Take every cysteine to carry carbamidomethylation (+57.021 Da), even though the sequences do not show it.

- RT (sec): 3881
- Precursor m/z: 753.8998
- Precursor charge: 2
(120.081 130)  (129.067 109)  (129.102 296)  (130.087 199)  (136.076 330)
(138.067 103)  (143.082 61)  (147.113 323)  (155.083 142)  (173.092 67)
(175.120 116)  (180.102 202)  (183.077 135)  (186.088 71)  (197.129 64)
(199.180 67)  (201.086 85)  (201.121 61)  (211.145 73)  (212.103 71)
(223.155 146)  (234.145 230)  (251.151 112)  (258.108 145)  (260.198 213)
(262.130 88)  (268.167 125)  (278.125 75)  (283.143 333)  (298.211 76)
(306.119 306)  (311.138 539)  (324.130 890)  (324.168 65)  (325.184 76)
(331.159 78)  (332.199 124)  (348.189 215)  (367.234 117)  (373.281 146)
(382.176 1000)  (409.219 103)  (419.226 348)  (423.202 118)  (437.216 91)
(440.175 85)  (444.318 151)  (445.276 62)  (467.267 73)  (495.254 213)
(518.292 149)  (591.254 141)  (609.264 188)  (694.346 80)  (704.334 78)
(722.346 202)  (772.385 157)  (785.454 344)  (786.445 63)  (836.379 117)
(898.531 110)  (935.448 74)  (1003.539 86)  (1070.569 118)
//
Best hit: EGHLGDLPGLVANSK (confidence 0.99)
PTMs: none | From protein: Superoxide dismutase [Cu-Zn] (sodC, B4EW24) | Location: 108-122 | Protein's organism: Proteus mirabilis | Residues the ladder does not order: E1-H3, G5-D6, P8-L10
Peak identities: {"y1-H2O": 129.102, "y1-NH3": 130.087, "y1": 147.113, "y2": 234.145, "internal LPG": 268.167, "b3-H2O": 306.119, "b3": 324.130, "y3-NH3": 331.159, "y3": 348.189, "internal PGLV": 367.234, "a4": 409.219, "y4": 419.226, "internal HLGD": 423.202, "b4": 437.216, "b10++": 495.254, "y5": 518.292, "b6-H2O": 591.254, "b6": 609.264, "b7-H2O": 704.334, "b7": 722.346, "y8": 785.454, "y9": 898.531}

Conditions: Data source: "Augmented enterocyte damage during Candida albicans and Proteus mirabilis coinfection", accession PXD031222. The study covers Candida albicans and Proteus mirabilis HI4320. Sample conditions: strain: HI4320; medium: KBM cell culture medium; treatment: none (unconditioned medium); time: 5 h. The digestion used trypsin. Acquisition instrument: Q Exactive HF.